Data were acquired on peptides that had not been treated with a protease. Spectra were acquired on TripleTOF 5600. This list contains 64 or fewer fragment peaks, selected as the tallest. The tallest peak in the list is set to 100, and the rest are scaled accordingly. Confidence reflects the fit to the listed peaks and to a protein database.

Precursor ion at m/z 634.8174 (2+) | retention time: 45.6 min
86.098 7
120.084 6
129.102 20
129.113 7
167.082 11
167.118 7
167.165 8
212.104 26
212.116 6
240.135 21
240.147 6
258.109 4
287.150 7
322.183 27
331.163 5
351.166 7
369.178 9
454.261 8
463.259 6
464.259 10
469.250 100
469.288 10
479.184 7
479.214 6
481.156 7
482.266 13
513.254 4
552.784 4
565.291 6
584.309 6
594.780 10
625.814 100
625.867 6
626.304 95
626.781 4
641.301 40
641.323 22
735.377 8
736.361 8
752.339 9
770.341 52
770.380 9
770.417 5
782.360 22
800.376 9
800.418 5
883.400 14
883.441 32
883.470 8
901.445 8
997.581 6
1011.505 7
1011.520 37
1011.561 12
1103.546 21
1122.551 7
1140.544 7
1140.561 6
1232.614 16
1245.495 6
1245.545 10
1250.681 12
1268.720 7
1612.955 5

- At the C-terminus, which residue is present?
  F, that is, phenylalanine.

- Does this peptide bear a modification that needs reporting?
  None to report.

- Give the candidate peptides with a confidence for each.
    QEKLEGDFRF: 99%

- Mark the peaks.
  precursor-H2O++	625.81
y3+	469.25
precursor-NH3++	626.30
y6+	770.34
y5+	641.30
y8+	1011.52
y7+	883.44
y2+	322.18
b7-H2O+	782.36
b9+	1103.55
b4-NH3+	482.27
b7+	800.38
b3-NH3+	369.18
y6-H2O+	752.34
y9-H2O+	1122.55
imm R	129.11
imm L/I	86.10
y9+	1140.56
b2+	258.11

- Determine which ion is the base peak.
  The peak at m/z 625.814 is the ion precursor-H2O++, which here means the whole peptide after loss of water.

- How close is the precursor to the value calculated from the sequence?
  +0.4 ppm, based on a calculated m/z of 634.8171.

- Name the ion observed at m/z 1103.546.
  m/z 1103.546 = b9+; the first 9 residues (QEKLEGDFR), charge 1+.

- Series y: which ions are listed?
  y2, y3, y5, y6, y7, y8 and y9.